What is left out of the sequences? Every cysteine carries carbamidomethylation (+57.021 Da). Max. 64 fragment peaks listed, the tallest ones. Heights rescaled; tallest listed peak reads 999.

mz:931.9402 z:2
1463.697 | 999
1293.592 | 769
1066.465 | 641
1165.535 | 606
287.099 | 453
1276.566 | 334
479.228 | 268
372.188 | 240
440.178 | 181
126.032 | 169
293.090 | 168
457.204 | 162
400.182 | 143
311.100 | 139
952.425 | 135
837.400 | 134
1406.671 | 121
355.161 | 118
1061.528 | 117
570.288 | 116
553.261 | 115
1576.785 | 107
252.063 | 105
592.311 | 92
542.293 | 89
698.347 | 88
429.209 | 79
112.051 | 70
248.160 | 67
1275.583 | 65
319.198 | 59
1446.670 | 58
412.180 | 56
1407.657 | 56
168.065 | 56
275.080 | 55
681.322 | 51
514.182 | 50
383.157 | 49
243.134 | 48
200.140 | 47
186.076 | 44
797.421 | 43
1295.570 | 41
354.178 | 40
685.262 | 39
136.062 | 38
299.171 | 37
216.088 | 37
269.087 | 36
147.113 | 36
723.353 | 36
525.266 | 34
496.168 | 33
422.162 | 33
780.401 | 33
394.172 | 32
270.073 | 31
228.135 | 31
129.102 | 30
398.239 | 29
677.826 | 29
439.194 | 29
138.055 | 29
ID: N[Deamidated]GNIGIQVNDNMICATK
Estimated confidence: about even
Competing matches: NGN[Deamidated]IGIQVNDNMICATK, less likely
Too few site-determining ions to place the modification firmly.
Precursor neutral mass: 1861.866 Da
Marked peaks under the best match:
- 129.102: y1-H2O
- 147.113: y1
- 200.140: NI-CO internal
- 228.135: NI internal
- 248.160: y2
- 269.087: b3-H2O
- 270.073: b3-NH3
- 287.099: b3
- 299.171: GIQ internal
- 319.198: y3
- 372.188: a4
- 383.157: b4-NH3
- 398.239: NIGI internal
- 400.182: b4
- 429.209: a5
- 439.194: b5-H2O
- 440.178: b5-NH3
- 457.204: b5
- 479.228: y4
- 542.293: a6
- 553.261: b6-NH3
- 570.288: b6
- 592.311: y5
- 681.322: b7-NH3
- 698.347: b7
- 723.353: y6
- 797.421: b8
- 837.400: y7
- 952.425: y8
- 1066.465: y9
- 1165.535: y10
- 1275.583: y11-H2O
- 1276.566: y11-NH3
- 1293.592: y11
- 1406.671: y12
- 1407.657: y12 M+1
- 1446.670: y13-NH3
- 1463.697: y13
- 1576.785: y14

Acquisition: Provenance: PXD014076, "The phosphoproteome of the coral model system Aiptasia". Derived from Exaiptasia diaphana. The sample: material: whole anemones; extract: TiO2 phosphopeptide enrichment after high pH fractionation. Proteolytic enzyme: trypsin. These are deconvoluted peaks, so an ion of higher charge, the precursor included, can appear at its 1+ m/z.